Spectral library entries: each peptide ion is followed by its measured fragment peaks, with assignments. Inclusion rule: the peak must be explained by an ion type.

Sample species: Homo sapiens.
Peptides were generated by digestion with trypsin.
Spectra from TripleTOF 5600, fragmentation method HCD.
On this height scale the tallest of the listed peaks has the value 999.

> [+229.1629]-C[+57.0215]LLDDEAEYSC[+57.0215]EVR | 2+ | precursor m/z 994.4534
* 1372.54, 93 y11
* 1257.50, 240 y10
* 1240.47, 54 y10-NH3
* 1175.54, 223 b8
* 1147.55, 52 a8
* 1142.48, 302 y9
* 1124.46, 72 y9-H2O
* 1046.50, 189 b7
* 1013.43, 153 y8
* 975.47, 340 b6
* 846.43, 475 b5
* 813.36, 222 y6
* 731.40, 291 b4
* 650.30, 85 y5
* 616.37, 186 b3
* 563.27, 113 y4
* 503.29, 334 b2
* 475.29, 152 a2
* 403.23, 54 y3
* 390.20, 865 b1
* 377.11, 133 int SC[+57.0215]E
* 362.21, 561 a1
* 360.10, 106 int DDE
* 316.11, 58 int DEA
* 290.08, 129 int C[+57.0215]E
* 274.19, 412 y2
* 257.16, 127 y2-NH3
* 248.07, 77 int SC[+57.0215]
* 245.08, 57 int DE
* 231.06, 71 int DD
* 230.17, 999 cleaved tag
* 201.09, 86 int EA
* 175.12, 589 y1
* 158.09, 175 y1-NH3
* 136.08, 324 immonium Y
* 133.04, 118 immonium C(cam)
Estimated confidence: very high, 99%

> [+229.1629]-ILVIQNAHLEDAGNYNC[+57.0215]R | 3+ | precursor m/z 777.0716
* 1211.51, 101 y10
* 1098.43, 110 y9
* 1080.42, 38 y9-H2O
* 981.63, 93 b7
* 969.39, 91 y8
* 910.59, 187 b6
* 854.36, 304 y7
* 796.55, 246 b5
* 783.33, 56 y6
* 709.28, 38 y5-NH3
* 668.49, 420 b4
* 555.41, 971 b3
* 527.41, 107 a3
* 456.34, 722 b2
* 449.19, 38 y3
* 432.16, 80 y3-NH3
* 428.34, 52 a2
* 343.26, 425 b1
* 335.15, 41 y2
* 318.12, 87 y2-NH3
* 315.26, 172 a1
* 275.08, 54 int NC[+57.0215]
* 251.15, 80 int HL
* 243.11, 95 int QN
* 242.15, 67 int IQ
* 230.17, 999 cleaved tag
* 223.16, 118 int HL-CO
* 209.10, 63 int AH
* 181.11, 43 int AH-CO
* 175.12, 221 y1
* 158.09, 89 y1-NH3
* 136.08, 126 immonium Y
* 133.04, 41 immonium C(cam)
* 110.07, 973 immonium H
Estimated confidence: very high, 99%